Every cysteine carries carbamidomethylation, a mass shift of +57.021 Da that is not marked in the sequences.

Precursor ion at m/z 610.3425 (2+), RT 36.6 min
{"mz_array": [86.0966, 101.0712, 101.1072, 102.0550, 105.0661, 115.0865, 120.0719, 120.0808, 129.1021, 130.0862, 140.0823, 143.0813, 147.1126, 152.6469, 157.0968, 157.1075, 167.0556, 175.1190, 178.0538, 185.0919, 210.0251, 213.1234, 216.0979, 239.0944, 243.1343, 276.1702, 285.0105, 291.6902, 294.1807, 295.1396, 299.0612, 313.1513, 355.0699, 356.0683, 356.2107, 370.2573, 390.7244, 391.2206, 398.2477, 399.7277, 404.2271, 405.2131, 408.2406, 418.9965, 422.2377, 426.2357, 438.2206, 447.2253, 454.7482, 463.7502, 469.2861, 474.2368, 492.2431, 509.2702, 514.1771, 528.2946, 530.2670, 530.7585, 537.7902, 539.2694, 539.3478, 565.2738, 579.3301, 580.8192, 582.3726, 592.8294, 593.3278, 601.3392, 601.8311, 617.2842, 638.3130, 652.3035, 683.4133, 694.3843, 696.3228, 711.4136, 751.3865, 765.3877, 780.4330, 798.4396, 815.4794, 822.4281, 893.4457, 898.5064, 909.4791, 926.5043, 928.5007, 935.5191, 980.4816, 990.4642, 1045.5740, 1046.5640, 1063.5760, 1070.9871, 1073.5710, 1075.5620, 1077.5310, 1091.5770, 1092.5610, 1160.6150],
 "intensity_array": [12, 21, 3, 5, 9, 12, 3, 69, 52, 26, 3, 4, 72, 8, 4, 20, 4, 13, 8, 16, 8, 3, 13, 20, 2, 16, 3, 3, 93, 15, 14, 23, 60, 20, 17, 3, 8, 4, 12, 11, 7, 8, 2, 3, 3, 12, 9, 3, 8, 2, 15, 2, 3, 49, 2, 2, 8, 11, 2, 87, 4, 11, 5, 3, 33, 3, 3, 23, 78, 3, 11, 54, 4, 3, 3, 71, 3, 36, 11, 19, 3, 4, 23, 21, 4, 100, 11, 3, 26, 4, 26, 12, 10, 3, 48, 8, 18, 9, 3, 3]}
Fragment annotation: 147.11 = y1, 294.18 = y2, 422.24 = y3, 509.27 = y4, 638.31 = y5, 822.43 = y7, 935.52 = y8, 1063.58 = y9, 398.25 = b3, 469.29 = b4, 582.37 = b5, 291.69 = b5++, 711.41 = b6, 356.21 = b6++, 798.44 = b7, 399.73 = b7++, 926.50 = b8, 463.75 = b8++, 1073.57 = b9, 129.10 = y1-H2O, 130.09 = y1-NH3, 276.17 = y2-H2O, 404.23 = y3-H2O, 405.21 = y3-NH3, 492.24 = y4-NH3, 1045.57 = y9-H2O, 694.38 = b6-NH3, 780.43 = b7-H2O, 390.72 = b7-H2O++, 909.48 = b8-NH3, 454.75 = b8-H2O++, 370.26 = a3, 683.41 = a6, 898.51 = a8, 601.34 = parent-H2O++, 601.83 = parent-NH3++, 216.10 = internal SQ, 243.13 = internal LE, 86.10 = Imm-L/I, 101.07 = Imm-Q, 101.11 = Imm-K, 102.06 = Imm-E, 120.08 = Imm-F
Matches: {"RQIALESQFK": "99%"}
PTMs: none
Precursor error: -1.3 ppm
Share of listed intensity explained: 60%
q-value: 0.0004
Protein: Photosystem I-associated linker protein CpcL (cpcL, P74625)
Protein positions: 64-73
Measured neutral mass: 1218.670 Da
Peptide ends: one end was not made by the enzyme
Residues the ladder does not order: none

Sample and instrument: The sample originates from Synechocystis sp. PCC 6803 substr. GT-S. For digestion, trypsin was used. Acquisition instrument: Q Exactive HF.